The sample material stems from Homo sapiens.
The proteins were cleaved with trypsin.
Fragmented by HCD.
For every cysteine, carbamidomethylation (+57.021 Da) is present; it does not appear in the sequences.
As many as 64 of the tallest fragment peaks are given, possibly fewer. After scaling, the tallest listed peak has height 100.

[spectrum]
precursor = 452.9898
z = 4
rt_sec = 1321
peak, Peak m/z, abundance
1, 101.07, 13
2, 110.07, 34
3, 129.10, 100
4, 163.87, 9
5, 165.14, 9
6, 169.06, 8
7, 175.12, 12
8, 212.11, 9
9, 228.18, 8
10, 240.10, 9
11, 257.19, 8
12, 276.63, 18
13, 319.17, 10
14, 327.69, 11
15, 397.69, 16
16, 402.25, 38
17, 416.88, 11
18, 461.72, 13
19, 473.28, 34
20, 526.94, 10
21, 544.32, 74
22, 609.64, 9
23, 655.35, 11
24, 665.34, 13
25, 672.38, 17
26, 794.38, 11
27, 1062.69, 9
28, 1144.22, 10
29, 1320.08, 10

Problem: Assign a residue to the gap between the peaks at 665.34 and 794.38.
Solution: It works out to 129.04, which fits glutamate (E) (residue mass 129.04).

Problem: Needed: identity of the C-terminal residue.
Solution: R (arginine).

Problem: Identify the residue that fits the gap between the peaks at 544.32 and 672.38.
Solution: The observed gap, 128.06, agrees with the residue mass of glutamine (Q), 128.06.

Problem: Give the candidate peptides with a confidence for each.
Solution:
#1 HREELEQSKQAAGGLR: confident

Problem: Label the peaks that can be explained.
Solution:
175.12 y1 +R
402.25 y4 +GGL
473.28 y5 +A
544.32 y6 +A
672.38 y7 +Q
212.11 b3²⁺ +HRE
276.63 b4²⁺ +E
665.34 b5 +L
794.38 b6 +E
397.69 b6²⁺
461.72 b7²⁺ +Q
655.35 y7-NH3
101.07 imm Q
110.07 imm H

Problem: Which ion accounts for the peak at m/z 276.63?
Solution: What appears at m/z 276.63 is b4²⁺, namely the first 4 residues (HREE), charge 2+.